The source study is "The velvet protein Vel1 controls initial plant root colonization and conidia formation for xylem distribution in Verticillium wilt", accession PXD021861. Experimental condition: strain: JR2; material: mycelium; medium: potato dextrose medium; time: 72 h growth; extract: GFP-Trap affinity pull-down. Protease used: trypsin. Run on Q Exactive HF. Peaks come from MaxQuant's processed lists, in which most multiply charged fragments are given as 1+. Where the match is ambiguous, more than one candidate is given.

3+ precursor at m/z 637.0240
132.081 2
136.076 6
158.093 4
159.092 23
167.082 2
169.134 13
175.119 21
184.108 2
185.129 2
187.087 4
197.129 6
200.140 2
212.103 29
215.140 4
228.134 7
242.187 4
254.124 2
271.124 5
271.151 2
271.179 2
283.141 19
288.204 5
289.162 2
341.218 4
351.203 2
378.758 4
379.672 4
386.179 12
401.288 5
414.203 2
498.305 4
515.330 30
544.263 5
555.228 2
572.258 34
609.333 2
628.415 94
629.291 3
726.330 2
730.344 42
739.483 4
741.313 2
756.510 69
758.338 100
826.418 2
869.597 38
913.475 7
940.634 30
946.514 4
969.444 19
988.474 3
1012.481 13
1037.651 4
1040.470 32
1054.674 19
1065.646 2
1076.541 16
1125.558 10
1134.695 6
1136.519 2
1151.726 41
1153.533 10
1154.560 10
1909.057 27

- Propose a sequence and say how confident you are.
  1) NRDWWPNALKLNILR (high)

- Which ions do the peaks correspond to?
  y1+: 175.12
y2+: 288.20
y3+: 401.29
y4+: 515.33
y5+: 628.42
y6+: 756.51
y6++: 378.76
y7+: 869.60
y8+: 940.63
y9+: 1054.67
y10+: 1151.73
b2+: 271.15
b3+: 386.18
b4+: 572.26
b5+: 758.34
b5++: 379.67
b8+: 1040.47
y1-NH3+: 158.09
y2-NH3+: 271.18
y4-NH3+: 498.31
y6-NH3+: 739.48
y9-NH3+: 1037.65
y10-NH3+: 1134.70
b2-NH3+: 254.12
b4-NH3+: 555.23
b5-NH3+: 741.31
b9-NH3+: 1136.52
a4+: 544.26
a5+: 730.34
a8+: 1012.48
precursor+: 1909.06
int PN-CO: 184.11
int AL: 185.13
int LN-CO: 200.14
int PN: 212.10
int LN: 228.13
int LK: 242.19
int PNA: 283.14
int LNI: 341.22
Imm-W: 159.09

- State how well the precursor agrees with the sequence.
  +1.0 ppm, based on a calculated m/z of 637.0234.

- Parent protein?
  Catalase-peroxidase (katG, A0A2J8CR15), residues 23 to 37.

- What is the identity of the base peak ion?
  m/z 758.338 is b5+: the first 5 residues (NRDWW), charge 1+.